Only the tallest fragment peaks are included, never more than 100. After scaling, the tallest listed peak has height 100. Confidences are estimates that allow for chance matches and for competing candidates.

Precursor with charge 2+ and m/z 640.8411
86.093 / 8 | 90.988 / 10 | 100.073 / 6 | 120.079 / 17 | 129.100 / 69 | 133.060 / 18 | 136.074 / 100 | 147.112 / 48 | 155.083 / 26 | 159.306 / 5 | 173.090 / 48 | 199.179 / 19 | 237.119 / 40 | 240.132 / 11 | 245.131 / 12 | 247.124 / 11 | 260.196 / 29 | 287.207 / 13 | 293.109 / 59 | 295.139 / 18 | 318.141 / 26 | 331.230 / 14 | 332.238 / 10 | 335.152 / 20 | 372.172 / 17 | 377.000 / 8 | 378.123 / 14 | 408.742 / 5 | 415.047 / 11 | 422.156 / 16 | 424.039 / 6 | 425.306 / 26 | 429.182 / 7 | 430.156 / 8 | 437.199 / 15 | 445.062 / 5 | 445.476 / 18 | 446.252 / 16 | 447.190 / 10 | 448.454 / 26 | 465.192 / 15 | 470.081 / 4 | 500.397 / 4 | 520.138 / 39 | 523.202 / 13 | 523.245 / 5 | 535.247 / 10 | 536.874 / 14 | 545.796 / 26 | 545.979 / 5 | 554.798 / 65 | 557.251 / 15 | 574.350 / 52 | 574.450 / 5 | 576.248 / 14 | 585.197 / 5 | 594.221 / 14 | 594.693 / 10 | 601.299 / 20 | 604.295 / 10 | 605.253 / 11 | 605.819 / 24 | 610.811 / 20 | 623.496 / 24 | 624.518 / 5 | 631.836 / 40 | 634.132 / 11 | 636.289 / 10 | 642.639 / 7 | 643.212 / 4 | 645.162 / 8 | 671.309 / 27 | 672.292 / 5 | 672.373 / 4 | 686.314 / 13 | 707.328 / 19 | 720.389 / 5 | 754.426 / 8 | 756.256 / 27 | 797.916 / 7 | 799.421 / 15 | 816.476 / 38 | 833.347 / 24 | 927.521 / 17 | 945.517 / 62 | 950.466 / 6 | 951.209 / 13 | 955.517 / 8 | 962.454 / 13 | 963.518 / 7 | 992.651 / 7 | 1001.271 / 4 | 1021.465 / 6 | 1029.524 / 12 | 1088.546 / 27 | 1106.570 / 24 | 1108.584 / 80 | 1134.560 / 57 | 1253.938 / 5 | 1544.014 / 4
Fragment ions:
ion	m/z
y(1)+	147.112
y(2)+	260.196
y(3)+	331.230
y(4)+	446.252
y(5)+	574.350
y(7)+	816.476
y(7)++	408.742
y(8)+	945.517
y(9)+	1108.584
y(9)++	554.798
b(2)+	173.090
b(4)+	465.192
b(6)+	707.328
b(9)+	1021.465
b(10)+	1134.560
y(1)-H2O+	129.100
y(8)-H2O+	927.521
y(9)-H2O++	545.796
b(2)-H2O+	155.083
b(3)-H2O+	318.141
b(4)-H2O+	447.190
a(4)+	437.199
a(10)+	1106.570
precursor-H2O++	631.836
int YE	293.109
int EEI	372.172
int YEE	422.156
int TYEE	523.202
L/I immonium	86.093
Y immonium	136.074
Best hit: ATYEEIKDAIK, 99%
PTMs: none
Chemical formula: C57H93N13O20
Calculated monoisotopic mass: 1279.6660 Da
Backbone bonds with an ion: 8 of 10

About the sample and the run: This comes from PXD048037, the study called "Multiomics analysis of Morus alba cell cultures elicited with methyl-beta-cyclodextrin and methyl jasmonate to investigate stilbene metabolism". The sample comes from Morus alba. Sample conditions: material: suspension culture cells; extract: total protein, phenol extraction, tryptic digest. Protein digestion was performed with trypsin. Instrument: 6550 iFunnel Q-TOF LC/MS (fragmentation by CID).